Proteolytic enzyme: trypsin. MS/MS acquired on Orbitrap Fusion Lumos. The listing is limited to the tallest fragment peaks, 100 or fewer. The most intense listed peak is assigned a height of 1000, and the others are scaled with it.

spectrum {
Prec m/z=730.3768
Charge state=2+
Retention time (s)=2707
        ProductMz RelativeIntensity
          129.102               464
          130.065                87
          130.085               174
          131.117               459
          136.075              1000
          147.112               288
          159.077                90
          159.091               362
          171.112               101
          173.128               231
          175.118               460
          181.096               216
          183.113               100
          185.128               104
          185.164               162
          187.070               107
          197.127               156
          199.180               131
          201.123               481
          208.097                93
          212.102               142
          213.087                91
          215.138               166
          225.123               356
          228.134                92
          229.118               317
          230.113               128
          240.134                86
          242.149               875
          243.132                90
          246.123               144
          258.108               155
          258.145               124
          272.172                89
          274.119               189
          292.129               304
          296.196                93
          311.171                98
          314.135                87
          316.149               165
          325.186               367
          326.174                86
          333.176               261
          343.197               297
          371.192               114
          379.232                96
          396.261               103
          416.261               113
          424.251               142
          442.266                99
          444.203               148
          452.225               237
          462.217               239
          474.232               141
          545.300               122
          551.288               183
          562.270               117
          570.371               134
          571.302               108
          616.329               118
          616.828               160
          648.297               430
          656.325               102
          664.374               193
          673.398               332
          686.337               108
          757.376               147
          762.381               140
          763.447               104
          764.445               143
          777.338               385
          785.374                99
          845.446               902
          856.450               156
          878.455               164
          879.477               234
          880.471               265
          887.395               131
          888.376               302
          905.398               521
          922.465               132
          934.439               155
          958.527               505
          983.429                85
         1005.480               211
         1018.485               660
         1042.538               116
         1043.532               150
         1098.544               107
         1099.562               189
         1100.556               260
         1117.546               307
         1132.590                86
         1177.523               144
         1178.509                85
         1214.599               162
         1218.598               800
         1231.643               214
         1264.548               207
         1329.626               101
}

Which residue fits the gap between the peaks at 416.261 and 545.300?
Delta = 129.039; match: glutamate (E) (residue mass 129.043).

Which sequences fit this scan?
VESWIGDKEGIAR, highly likely, 90%

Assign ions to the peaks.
{"845.446": "y8", "958.527": "y9", "201.123": "a2", "175.118": "y1", "159.091": "imm(W)", "673.398": "y6", "229.118": "b2", "1231.643": "y11", "316.149": "b3", "1214.599": "b11", "616.828": "y11^2+ iso1", "545.300": "y5", "616.329": "y11^2+", "416.261": "y4"}

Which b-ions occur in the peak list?
b2, b3 and b11.